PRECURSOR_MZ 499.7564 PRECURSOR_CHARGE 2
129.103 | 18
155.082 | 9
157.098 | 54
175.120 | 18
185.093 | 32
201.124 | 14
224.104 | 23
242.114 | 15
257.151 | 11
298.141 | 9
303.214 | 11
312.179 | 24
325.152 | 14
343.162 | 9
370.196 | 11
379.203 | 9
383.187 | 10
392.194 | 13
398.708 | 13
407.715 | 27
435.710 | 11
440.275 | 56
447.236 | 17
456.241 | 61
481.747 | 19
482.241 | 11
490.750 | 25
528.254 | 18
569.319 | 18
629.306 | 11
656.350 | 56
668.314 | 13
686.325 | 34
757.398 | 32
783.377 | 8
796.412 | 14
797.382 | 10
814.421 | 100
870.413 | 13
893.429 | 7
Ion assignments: 303.21 is y2, 440.28 is y3, 569.32 is y4, 656.35 is y5, 757.40 is y6, 379.20 is y6^2, 814.42 is y7, 407.72 is y7^2, 456.24 is y8^2, 185.09 is b2, 242.11 is b3, 343.16 is b4, 129.10 is y1-18, 370.20 is y6-18^2, 796.41 is y7-18, 398.71 is y7-18^2, 447.24 is y8-18^2, 224.10 is b3-18, 325.15 is b4-18, 157.10 is a2, 490.75 is precursor-18^2, 155.08 is int PG
Match: SPGTSEHRK, 0.99
Mods: none
Monoisotopic mass: 997.4941 Da
Matched intensity: 71%
Bonds covered: 7 of 8
Organism: Homo sapiens
Residues whose order the peaks leave open: R8-K9

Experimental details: Taxon: Homo sapiens. Fragmentation technique: HCD.